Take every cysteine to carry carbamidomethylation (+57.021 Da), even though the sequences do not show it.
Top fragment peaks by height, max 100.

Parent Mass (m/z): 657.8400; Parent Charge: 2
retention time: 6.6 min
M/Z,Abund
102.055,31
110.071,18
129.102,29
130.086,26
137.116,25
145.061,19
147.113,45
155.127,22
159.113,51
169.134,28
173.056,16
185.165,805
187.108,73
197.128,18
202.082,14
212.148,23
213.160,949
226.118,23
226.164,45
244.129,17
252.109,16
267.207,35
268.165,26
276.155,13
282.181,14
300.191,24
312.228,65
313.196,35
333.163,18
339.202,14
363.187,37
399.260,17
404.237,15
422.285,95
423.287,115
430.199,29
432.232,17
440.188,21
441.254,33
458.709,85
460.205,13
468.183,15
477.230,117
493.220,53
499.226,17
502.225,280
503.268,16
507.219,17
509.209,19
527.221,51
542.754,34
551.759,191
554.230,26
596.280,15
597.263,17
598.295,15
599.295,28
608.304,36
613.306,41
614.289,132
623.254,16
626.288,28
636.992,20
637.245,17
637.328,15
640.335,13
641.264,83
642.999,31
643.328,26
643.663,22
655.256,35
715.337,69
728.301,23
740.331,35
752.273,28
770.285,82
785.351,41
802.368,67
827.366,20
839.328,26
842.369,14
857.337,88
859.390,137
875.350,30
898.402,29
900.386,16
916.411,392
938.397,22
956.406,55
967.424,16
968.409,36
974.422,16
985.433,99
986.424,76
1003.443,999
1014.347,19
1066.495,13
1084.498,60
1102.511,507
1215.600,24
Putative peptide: VLVSGGSTHNSEK
Reliability: probable
Chemical formula: C54H91N17O21 | Calculated mass: 1313.6575 Da | Error: +6.0 ppm | Explained intensity: 78% | Bond coverage: 12 of 12 | From protein: Histone-lysine N-methyltransferase, H3 lysine-36 specific (NSD1, Q96L73) | Protein's organism: Homo sapiens | Order taken from the database: none
Identified fragments: {"147.113": "y1", "276.155": "y2", "363.187": "y3", "477.230": "y4", "614.289": "y5", "715.337": "y6", "802.368": "y7", "859.390": "y8", "430.199": "y8²⁺", "916.411": "y9", "458.709": "y9²⁺", "1003.443": "y10", "502.225": "y10²⁺", "1102.511": "y11", "551.759": "y11²⁺", "1215.600": "y12", "608.304": "y12²⁺", "213.160": "b2", "312.228": "b3", "399.260": "b4", "129.102": "y1-H2O", "130.086": "y1-NH3", "460.205": "y4-NH3", "596.280": "y5-H2O", "597.263": "y5-NH3", "842.369": "y8-NH3", "898.402": "y9-H2O", "985.433": "y10-H2O", "986.424": "y10-NH3", "493.220": "y10-H2O²⁺", "1084.498": "y11-H2O", "542.754": "y11-H2O²⁺", "599.295": "y12-H2O²⁺", "185.165": "a2", "145.061": "int. SG", "159.113": "int. VS-CO", "187.108": "int. VS", "202.082": "int. NS", "226.118": "int. VSG-H2O", "244.129": "int. VSG", "252.109": "int. HN", "282.181": "int. LVS-H2O", "300.191": "int. LVS", "440.188": "int. STHN", "468.183": "int. HNSE", "102.055": "imm(E)", "110.071": "imm(H)"}

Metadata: The analysed material came from Homo sapiens. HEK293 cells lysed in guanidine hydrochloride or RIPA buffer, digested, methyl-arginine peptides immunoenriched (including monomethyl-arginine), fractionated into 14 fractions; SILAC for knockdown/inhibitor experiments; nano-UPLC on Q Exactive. The sample: strain: HEK293; material: cells; extract: total proteome; method: SILAC labelling; fraction: 03. Cleavage enzyme: trypsin. Fragmentation mode: HCD.